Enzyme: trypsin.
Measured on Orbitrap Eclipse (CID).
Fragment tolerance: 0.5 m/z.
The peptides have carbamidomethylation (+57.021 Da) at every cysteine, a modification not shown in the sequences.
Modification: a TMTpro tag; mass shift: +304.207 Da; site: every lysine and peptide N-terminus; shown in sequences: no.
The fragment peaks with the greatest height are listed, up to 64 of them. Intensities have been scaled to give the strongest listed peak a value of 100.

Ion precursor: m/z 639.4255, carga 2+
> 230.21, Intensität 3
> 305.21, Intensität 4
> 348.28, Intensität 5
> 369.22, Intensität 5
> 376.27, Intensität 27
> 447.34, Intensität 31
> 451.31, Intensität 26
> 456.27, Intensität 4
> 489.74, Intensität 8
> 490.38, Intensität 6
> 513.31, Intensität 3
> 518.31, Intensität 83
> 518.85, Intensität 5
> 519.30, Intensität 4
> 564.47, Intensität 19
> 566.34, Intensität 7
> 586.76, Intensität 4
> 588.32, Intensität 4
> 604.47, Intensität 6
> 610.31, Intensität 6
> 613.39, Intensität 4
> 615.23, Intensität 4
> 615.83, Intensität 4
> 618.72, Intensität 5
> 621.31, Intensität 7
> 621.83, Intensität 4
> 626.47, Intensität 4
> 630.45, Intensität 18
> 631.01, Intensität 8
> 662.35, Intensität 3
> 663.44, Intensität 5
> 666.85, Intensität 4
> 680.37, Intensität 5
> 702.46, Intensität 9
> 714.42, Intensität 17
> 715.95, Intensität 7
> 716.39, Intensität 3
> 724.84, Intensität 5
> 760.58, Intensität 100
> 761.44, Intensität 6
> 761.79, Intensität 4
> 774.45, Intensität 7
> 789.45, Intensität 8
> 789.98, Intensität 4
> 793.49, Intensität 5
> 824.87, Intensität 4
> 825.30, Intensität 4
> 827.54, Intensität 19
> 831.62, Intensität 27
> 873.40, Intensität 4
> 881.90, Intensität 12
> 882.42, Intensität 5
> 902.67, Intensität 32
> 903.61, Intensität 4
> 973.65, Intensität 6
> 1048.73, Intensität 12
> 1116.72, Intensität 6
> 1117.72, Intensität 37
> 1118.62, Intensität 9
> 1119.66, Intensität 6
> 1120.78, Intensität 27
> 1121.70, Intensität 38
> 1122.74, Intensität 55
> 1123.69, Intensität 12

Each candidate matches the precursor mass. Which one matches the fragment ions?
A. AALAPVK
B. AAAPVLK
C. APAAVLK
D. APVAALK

The answer is B, AAAPVLK.

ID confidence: firm, 99%
Identified fragments:
  348.28 a1
  376.27 b1
  447.34 b2
  451.31 y1
  490.38 a3
  518.31 b3
  564.47 y2
  630.45 precursor-H2O(2+)
  663.44 y3
  714.42 b5
  760.58 y4
  761.44 y4+i
  827.54 b6
  831.62 y5
  902.67 y6
  903.61 y6+i